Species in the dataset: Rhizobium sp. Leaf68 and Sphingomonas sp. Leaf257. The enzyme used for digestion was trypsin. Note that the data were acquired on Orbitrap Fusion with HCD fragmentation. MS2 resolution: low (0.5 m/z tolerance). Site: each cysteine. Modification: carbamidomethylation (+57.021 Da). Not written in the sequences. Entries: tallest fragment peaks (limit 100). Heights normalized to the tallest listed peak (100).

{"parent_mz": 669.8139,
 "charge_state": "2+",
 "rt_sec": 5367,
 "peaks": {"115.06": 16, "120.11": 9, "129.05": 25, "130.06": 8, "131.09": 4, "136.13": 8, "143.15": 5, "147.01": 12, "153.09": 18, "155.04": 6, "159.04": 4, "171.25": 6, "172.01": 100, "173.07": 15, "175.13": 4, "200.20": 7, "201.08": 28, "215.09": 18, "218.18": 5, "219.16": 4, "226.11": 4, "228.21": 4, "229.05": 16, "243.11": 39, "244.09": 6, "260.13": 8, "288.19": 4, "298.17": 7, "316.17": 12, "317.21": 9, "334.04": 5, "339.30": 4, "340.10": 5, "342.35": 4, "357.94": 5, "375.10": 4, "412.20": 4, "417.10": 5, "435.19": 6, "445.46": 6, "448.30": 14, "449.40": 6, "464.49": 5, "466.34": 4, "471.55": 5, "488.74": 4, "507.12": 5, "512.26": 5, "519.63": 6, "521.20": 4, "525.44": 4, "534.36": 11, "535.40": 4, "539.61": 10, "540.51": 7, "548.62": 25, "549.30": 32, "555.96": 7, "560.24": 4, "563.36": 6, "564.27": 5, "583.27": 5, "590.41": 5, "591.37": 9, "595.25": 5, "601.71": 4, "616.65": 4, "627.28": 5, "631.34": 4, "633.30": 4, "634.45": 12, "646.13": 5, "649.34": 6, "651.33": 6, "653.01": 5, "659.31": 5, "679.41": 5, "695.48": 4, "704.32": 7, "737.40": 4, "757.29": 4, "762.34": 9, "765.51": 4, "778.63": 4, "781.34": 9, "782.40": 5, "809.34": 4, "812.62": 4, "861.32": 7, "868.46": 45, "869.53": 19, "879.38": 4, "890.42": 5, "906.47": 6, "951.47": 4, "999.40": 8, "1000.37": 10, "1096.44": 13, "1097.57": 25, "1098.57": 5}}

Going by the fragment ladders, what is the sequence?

Precursor m/z 669.8139, charge 2+, neutral mass 1337.613 Da.

y ladder, starting at 19.018 for water plus a proton, read from the C-terminus:
y1 147.01: +127.99 = K/Q
y2 218.18: +71.17 = A
y4 448.30: +230.12 = a gap consistent with D + D, or E + T, or M + V
y5 563.36: +115.06 = D
y6 634.45: +71.09 = A
y7 781.34: +146.89 = F
y8 868.46: +87.12 = S
y9 999.40: +130.94 = M
y10 1096.44: +97.04 = P
Beyond the last y ion, up to the whole peptide (MH+): 242.18 = a gap consistent with E + L/I, or K/Q + N

From the N-terminus, the b series, with one proton (1.007) as its origin:
b? 115.06: +114.05 = maybe N, or G + G
b? 172.01: +56.95 = G
b? 243.11: +71.10 = A
b? 340.10: +96.99 = P

Sequence with mass gaps: [gap 114.05]GAPMSFAD[gap 230.12]A(K/Q).

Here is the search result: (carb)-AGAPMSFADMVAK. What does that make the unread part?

Gap 114.05 -> (carb)-A (114.043)
Gap 230.12 -> MV (230.109)
Peptide mass: 1337.611 Da (calculated).

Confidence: 90%
Fragment annotation:
  115.06 b(1)+
  120.11 immonium F
  129.05 y(1)-H2O+
  147.01 y(1)+
  172.01 b(2)+
  200.20 y(2)-H2O+
  201.08 y(2)-NH3+
  215.09 a(3)+
  218.18 y(2)+
  243.11 b(3)+
  340.10 b(4)+
  448.30 y(4)+
  449.40 y(4)+ isotope
  563.36 y(5)+
  634.45 y(6)+
  781.34 y(7)+
  782.40 y(7)+ isotope
  868.46 y(8)+
  869.53 y(8)+ isotope
  999.40 y(9)+
  1096.44 y(10)+